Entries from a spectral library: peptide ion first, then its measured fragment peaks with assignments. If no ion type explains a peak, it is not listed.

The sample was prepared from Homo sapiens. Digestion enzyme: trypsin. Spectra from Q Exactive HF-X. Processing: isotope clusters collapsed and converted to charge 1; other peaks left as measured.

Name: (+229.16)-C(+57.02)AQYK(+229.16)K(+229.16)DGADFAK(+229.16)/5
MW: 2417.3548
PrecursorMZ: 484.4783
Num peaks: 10
120.081 23 immonium F
133.043 7 immonium C(cam)
136.076 7 immonium Y
230.171 48 whole tag
376.277 100 y1
390.202 6 b1
447.314 18 y2
1581.907 9 b7
1638.929 6 b8
1824.994 59 b10
How sure: confident, 99%